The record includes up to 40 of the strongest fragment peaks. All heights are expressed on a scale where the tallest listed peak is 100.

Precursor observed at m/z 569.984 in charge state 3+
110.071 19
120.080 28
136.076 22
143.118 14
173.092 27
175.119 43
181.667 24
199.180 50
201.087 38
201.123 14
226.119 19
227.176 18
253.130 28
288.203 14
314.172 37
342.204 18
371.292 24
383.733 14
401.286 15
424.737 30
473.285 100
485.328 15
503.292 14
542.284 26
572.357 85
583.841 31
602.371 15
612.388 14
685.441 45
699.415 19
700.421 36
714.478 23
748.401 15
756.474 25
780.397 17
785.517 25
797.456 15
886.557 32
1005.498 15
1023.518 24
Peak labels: 175.12 [y1+ +R]; 473.29 [y5+]; 572.36 [y6+ +V]; 685.44 [y7+ +I]; 756.47 [y8+ +A]; 583.84 [y12++]; 503.29 [y15+++ +ILD]; 201.09 [b2+ +AE]; 314.17 [b3+ +I]; 542.28 [b5+ +LD]; 1023.52 [b10+]; 1005.50 [b10-H2O+]; 173.09 [a2+]; 199.18 [internal IL-CO]; 226.12 [internal PQ]; 227.18 [internal IL]; 342.20 [internal ILD]
Proposed peptide: AEILDPQGQAIVGALGR (99%)
PTMs: none
Cleavages seen: 8 of 16
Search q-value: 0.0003
Protein: Phosphoribosylformylglycinamidine synthase subunit PurS (purS, I6Y8S6)
Protein positions: 12-28
Species: Mycobacterium tuberculosis
Measured neutral mass: 1706.930 Da
Order taken from the database: A1-E2, L4-D5, P6-Q9, G13-G16

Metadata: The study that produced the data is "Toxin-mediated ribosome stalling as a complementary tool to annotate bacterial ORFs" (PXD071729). The sample under study is from Mycobacterium tuberculosis H37Rv. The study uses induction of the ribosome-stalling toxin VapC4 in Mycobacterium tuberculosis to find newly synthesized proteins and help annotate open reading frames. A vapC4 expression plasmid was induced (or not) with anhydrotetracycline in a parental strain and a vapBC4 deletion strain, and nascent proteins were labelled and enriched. Proteins were subjected to digestion with trypsin. Recorded on Orbitrap Eclipse.